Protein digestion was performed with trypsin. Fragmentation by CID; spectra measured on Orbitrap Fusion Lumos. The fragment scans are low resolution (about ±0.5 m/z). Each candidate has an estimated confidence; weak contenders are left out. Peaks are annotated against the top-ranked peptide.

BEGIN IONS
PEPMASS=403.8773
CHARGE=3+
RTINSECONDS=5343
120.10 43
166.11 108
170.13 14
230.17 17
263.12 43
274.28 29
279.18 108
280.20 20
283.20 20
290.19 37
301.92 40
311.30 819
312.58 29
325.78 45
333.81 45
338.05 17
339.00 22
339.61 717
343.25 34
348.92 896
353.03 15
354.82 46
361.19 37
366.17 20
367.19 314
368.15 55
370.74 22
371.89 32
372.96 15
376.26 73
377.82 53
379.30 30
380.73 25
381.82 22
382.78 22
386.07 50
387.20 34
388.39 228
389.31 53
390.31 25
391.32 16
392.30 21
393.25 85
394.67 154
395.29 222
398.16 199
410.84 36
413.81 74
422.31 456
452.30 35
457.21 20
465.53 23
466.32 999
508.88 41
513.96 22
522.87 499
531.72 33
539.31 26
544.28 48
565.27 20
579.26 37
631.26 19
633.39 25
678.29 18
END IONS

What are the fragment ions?
y1 166.11, y2 279.18, y4 544.28, y5 631.26, y7(2+) 422.31, b1 367.19, b3 579.26, b6(2+) 466.32, b6(3+) 311.30, b7(2+) 522.87, b7(3+) 348.92, b5-H2O(2+) 393.25, precursor-H2O(3+) 398.16, imm. F 120.10, b1 13C 368.15

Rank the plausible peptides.
[TMT6plex]-HPDSHQLF
Certainty: 95%

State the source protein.
Ras GTPase-activating protein-binding protein 1 (G3bp1, D3ZYS7), residues 334 to 341 (other genes whose proteins hold it: 1).

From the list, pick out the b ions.
b1, b3, b6 and b7.